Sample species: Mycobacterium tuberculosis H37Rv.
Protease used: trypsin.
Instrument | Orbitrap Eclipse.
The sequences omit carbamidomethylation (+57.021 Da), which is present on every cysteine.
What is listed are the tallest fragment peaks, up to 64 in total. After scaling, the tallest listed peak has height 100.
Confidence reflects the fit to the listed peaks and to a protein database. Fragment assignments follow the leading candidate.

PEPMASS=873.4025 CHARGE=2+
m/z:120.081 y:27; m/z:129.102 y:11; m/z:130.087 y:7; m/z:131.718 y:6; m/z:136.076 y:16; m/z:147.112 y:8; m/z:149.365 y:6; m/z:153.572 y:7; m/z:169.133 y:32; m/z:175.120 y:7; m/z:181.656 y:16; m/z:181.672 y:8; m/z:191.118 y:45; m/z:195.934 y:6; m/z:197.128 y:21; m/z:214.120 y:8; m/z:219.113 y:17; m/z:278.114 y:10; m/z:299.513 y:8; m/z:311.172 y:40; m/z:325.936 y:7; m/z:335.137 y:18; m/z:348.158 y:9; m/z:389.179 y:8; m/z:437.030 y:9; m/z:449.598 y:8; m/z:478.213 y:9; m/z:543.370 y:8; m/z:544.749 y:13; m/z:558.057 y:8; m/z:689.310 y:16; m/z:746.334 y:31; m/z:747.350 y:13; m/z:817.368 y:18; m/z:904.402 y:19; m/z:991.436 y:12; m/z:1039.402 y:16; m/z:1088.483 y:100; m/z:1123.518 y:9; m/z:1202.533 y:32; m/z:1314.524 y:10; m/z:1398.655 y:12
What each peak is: y1 +K 147.112, y4 +SDE 478.213, y6 +PN 689.310, y7 +G 746.334, y8 +A 817.368, y9 +S 904.402, y10 +S 991.436, y11 +P 1088.483, y11(2+) 544.749, y12 +N 1202.533, y14 +PV 1398.655, b2 +AF 219.113, b3 +E 348.158, y1-18 129.102, y1-17 130.087, a2 191.118, internal-PV-28 169.133, internal-PV 197.128, internal-VN 214.120, internal-PVN 311.172, imm. F 120.081
Potential peptides:
- AFEPVNPSSAGPNSDEK - confident
Elemental formula: C74H112N20O29
Calculated monoisotopic mass: 1744.7904 Da
Error: +0.0 ppm
Share of listed intensity explained: 70%
Observed mass: 1744.790 Da
Stretches of unproven order: A1-F2, P4-V5, P12-N13, S14-E16